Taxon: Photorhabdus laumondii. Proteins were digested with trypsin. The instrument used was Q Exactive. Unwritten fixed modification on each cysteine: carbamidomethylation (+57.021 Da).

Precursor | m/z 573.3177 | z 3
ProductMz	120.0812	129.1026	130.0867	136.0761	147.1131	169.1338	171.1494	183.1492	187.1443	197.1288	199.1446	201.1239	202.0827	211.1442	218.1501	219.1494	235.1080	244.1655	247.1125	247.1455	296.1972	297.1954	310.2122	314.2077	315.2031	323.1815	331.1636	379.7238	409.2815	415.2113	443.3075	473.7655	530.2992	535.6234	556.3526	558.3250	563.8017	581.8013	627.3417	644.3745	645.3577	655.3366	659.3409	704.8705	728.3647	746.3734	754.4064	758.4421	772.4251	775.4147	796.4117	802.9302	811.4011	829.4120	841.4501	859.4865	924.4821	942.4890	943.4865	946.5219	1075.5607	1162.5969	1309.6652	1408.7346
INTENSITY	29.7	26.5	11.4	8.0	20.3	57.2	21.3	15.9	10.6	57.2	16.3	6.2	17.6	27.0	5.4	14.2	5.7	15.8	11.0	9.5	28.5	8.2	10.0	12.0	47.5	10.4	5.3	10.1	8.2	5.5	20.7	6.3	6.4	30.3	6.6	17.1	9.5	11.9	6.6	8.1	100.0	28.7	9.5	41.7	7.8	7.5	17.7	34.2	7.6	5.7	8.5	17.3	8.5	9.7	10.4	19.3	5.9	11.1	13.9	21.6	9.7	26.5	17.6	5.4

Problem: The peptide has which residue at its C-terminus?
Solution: Lysine, i.e. K.

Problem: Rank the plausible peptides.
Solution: IPVVFSESTISDKPAK - 0.99

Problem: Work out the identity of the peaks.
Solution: imm F at 120.0812; y1-H2O at 129.1026; y1-NH3 at 130.0867; y1 at 147.1131; int PV-CO at 169.1338; int VV-CO at 171.1494; a2 at 183.1492; int PV at 197.1288; int VV at 199.1446; y2-NH3 at 201.1239; b2 at 211.1442; y2 at 218.1501; int VF-CO at 219.1494; int FS at 235.1080; int VF at 247.1455; int PVV at 296.1972; y3-H2O at 297.1954; b3 at 310.2122; y3 at 315.2031; y6^2+ at 323.1815; int SDK at 331.1636; y7^2+ at 379.7238; b4 at 409.2815; y9^2+ at 473.7655; int PVVFS at 530.2992; y15^3+ at 535.6234; b5 at 556.3526; y5 at 558.3250; y11^2+ at 581.8013; y6-H2O at 627.3417; y6 at 645.3577; y12^2+ at 655.3366; int PVVFSE at 659.3409; y13^2+ at 704.8705; y14^2+ at 754.4064; y7 at 758.4421; b7 at 772.4251; y15^2+ at 802.9302; b8-H2O at 841.4501; b9-H2O at 942.4890; y9 at 946.5219; y10 at 1075.5607; y11 at 1162.5969; y12 at 1309.6652; y13 at 1408.7346